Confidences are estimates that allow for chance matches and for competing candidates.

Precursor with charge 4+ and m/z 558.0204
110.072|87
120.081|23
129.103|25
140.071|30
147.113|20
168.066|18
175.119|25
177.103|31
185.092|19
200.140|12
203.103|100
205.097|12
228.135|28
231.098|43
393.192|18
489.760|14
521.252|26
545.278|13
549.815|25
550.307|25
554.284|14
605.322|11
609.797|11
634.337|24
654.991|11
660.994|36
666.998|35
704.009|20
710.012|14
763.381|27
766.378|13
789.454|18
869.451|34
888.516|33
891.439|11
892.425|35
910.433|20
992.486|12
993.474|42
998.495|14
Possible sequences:
  TEELNREVAGHTEQ[+0.9840]LQMSR	medium, 65%
  TEELN[+0.9840]REVAGHTEQLQMSR	very low, 25%
Positional isomers that this scan does not fully resolve.
Protein match: Keratin, type I cytoskeletal 19 (KRT19, P08727)
Position in protein: 275-293
Species: Homo sapiens
Matched peaks, taking the likeliest candidate:
110.072 immonium H
175.119 y1
200.140 int(LN-CO)
203.103 a2
228.135 int(LN)
231.098 b2
393.192 y3
521.252 y4
609.797 b11-H2O^2
634.337 y5
666.998 y17^3
710.012 y18^3
763.381 y6
892.425 y7
910.433 b16-NH3^2
993.474 y8

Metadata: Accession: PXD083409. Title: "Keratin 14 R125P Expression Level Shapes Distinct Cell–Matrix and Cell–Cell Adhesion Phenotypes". Material from Homo sapiens was analysed. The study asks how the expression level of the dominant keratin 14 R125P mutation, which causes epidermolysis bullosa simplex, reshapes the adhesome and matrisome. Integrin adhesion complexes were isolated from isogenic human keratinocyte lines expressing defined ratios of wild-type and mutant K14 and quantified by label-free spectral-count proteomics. Sample conditions: material: integrin adhesion complexes from keratinocytes; time: 72 h culture; extract: DTBP-crosslinked integrin adhesion complex isolation, in-gel trypsin digestion. Peptides were generated by digestion with trypsin. Instrument used: Q Exactive HF.